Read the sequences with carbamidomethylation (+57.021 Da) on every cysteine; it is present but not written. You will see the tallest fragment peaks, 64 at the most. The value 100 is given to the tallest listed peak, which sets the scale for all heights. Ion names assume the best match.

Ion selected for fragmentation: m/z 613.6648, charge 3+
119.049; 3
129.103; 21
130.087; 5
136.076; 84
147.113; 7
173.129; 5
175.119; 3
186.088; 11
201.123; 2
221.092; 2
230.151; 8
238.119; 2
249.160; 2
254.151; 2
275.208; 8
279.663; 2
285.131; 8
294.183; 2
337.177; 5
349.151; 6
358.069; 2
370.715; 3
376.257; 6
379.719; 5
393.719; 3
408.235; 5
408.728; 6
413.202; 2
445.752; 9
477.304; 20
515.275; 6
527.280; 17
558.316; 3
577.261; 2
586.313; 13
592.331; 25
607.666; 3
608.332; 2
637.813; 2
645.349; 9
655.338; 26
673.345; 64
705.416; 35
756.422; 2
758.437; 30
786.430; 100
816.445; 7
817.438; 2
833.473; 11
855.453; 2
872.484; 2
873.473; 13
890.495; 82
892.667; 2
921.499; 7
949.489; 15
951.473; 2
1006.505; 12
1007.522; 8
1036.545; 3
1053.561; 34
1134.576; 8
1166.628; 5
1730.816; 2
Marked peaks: 129.10 -> y1-H2O; 130.09 -> y1-NH3; 136.08 -> imm(Y); 147.11 -> y1; 173.13 -> SL-CO internal; 186.09 -> GQ internal; 201.12 -> SL internal; 221.09 -> YG internal; 230.15 -> y4-H2O(2+); 275.21 -> y2; 337.18 -> b6(2+); 349.15 -> YGQ internal; 376.26 -> y3; 393.72 -> b7(2+); 408.24 -> y7-H2O(2+); 408.73 -> y7-NH3(2+); 445.75 -> y8(2+); 477.30 -> y4; 515.28 -> b4; 527.28 -> y9(2+); 558.32 -> a5; 586.31 -> b5; 592.33 -> y5; 607.67 -> precursor-H2O(3+); 645.35 -> a6; 655.34 -> b6-H2O; 673.35 -> b6; 705.42 -> y6; 758.44 -> a7; 786.43 -> b7; 816.45 -> y7-NH3; 833.47 -> y7; 872.48 -> y8-H2O; 873.47 -> y8-NH3; 890.50 -> y8; 921.50 -> a8; 949.49 -> b8; 1006.51 -> b9; 1053.56 -> y9; 1134.58 -> b10
Sequence: LRNMASLYGQLDTTKK (near certain)
Modifications: none
Calculated monoisotopic mass: 1837.9720 Da
Bonds covered: 12 of 15
Organism: Homo sapiens
Residues whose order the peaks leave open: L1-M4

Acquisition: The sample was prepared from Homo sapiens. enzyme=trypsin. Peptide fragmentation: HCD.